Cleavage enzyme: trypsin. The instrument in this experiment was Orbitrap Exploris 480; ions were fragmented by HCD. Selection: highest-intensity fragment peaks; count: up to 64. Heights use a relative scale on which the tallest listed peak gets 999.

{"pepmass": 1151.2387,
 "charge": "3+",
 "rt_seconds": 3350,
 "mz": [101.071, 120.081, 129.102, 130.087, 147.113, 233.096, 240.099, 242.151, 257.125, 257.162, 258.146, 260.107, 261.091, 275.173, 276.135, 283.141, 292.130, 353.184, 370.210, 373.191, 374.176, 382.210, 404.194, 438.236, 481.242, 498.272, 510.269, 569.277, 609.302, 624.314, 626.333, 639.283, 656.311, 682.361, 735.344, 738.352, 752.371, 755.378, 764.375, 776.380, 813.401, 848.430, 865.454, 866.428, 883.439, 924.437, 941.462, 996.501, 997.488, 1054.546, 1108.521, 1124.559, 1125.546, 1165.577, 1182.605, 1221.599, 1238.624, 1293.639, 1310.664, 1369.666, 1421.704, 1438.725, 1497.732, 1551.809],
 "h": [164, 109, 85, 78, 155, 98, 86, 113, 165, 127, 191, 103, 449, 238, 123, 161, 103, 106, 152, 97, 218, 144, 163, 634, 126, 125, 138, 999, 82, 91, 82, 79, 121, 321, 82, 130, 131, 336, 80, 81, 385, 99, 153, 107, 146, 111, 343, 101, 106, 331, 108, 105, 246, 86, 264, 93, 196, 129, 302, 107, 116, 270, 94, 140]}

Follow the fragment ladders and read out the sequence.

Precursor record: m/z 1151.2387 | charge 3+ | neutral mass 3450.694 Da.

The y ions, taken from the C-terminus, build up from water plus a proton (19.018):
y1 147.113: +128.095 = K
y2 275.173: +128.060 = Q
y3 438.236: +163.063 = Y
y4 569.277: +131.041 = M
y5 682.361: +113.084 = L/I
y6 813.401: +131.040 = M
y7 941.462: +128.061 = Q
y8 1054.546: +113.084 = L/I
y9 1182.605: +128.059 = Q
y10 1310.664: +128.059 = Q
y11 1438.725: +128.061 = Q
y12 1551.809: +113.084 = L/I
Going from the last y ion to the whole peptide (MH+): 1899.89 = an unread stretch

b ladder from the N-terminus, baseline proton = 1.007:
b2 261.091: +260.084 = a gap consistent with E + M
b3 374.176: +113.085 = L/I
b 656.311: +282.135 = an unread stretch
b 755.378: +99.067 = V
b 883.439: +128.061 = Q
b 997.488: +114.049 = N
b 1125.546: +128.058 = Q
b 1238.624: +113.078 = L/I
b 1369.666: +131.042 = M
b 1497.732: +128.066 = Q

Given the precursor mass, the b ion at 1497.732 and the y ion at 1551.809 break bonds that are 403.17 apart: an unread stretch

That gives (260.084 Da)L(282.135 Da)VQNQLMQ(403.17 Da)LQQQLQMLMYQK; these steps do not settle the rest. L stands for leucine or isoleucine, which have the same mass.

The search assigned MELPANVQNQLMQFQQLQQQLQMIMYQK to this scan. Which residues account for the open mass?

- ME: calculated 260.083, observed 260.084
- PAN: calculated 282.133, observed 282.135
- FQQ: calculated 403.186, observed 403.17
Calculated mass 3450.692 Da; observed 3450.694 Da.

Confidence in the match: 99%
Interpreted peaks:
- 569.277: y4
- 438.236: y3
- 261.091: b2
- 813.401: y6
- 941.462: y7
- 755.378: b7
- 1054.546: y8
- 682.361: y5
- 1310.664: y10
- 1438.725: y11
- 1182.605: y9
- 1125.546: b10
- 275.173: y2
- 374.176: b3
- 1238.624: b11
- 258.146: y2-NH3
- 257.125: int. QQ
- 101.071: imm. Q
- 404.194: int. QFQ
- 283.141: int. PAN
- 147.113: y1
- 370.210: int. QQL
- 883.439: b8
- 382.210: int. PANV
- 1551.809: y12
- 510.269: int. PANVQ
- 738.352: b7-NH3
- 1293.639: y10-NH3
- 257.162: y2-H2O
- 498.272: int. QQLQ
- 276.135: int. QF
- 656.311: b6
- 1421.704: y11-NH3
- 242.151: int. QL
- 924.437: y7-NH3
- 120.081: imm. F
- 1108.521: b10-NH3
- 1369.666: b12
- 997.488: b9
- 292.130: int. YQ
- 260.107: int. MQ
- 233.096: a2
- 373.191: int. QLM
- 1497.732: b13
- 1221.599: b11-NH3
- 624.314: int. PANVQN
- 1165.577: y9-NH3
- 129.102: y1-H2O
- 639.283: b6-NH3
- 130.087: y1-NH3